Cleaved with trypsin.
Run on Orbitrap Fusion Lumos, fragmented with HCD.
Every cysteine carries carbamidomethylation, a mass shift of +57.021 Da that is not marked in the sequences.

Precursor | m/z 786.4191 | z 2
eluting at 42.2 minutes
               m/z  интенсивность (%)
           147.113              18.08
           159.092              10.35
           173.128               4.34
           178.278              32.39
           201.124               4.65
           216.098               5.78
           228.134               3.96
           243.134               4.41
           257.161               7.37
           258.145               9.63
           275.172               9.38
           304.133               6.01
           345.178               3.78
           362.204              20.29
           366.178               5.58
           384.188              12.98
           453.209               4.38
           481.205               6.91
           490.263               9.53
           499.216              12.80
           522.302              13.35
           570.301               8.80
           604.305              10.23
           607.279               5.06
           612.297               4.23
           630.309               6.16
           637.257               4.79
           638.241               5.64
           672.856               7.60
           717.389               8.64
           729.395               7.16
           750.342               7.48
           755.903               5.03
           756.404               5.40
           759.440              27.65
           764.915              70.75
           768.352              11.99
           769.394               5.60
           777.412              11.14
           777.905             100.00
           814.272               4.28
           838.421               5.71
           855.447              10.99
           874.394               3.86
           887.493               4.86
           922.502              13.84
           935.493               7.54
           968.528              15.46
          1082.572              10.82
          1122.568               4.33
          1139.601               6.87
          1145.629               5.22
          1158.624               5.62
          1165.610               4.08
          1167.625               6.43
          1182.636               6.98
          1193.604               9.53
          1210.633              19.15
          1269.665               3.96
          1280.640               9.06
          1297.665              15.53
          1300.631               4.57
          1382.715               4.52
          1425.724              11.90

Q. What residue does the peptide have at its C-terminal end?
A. Lysine, i.e. K.

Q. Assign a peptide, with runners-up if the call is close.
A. [Carbamyl]-ALWDRGLLNGASQK
Match confidence: 0.85
Alternatives: another sequence or form, probability 0.15

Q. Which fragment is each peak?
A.
ion	m/z
y1	147.113
imm(W)	159.092
internal-SQ	216.098
b2	228.134
y2-H2O	257.161
y2-NH3	258.145
y2	275.172
y3-NH3	345.178
y3	362.204
y5	490.263
y10^2+	522.302
b10^2+	570.301
y6	604.305
y12^2+	672.856
y7	717.389
y13^2+	729.395
precursor-H2O^2+	777.412
precursor-NH3^2+	777.905
b7-NH3	838.421
b7	855.447
y9	887.493
b8	968.528
b9	1082.572
b10-NH3	1122.568
b10	1139.601
y11	1158.624
a11	1182.636
b11-NH3	1193.604
b11	1210.633
a12	1269.665
b12-NH3	1280.640
b12	1297.665
b13	1425.724

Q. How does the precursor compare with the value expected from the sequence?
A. Theoretical m/z 786.4181; mass error +1.3 ppm.

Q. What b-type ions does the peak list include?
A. b2, b7, b8, b9, b10, b11, b12 and b13.

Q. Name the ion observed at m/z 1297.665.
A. What appears at m/z 1297.665 is b12, namely the first 12 residues (ALWDRGLLNGAS), charge 1+.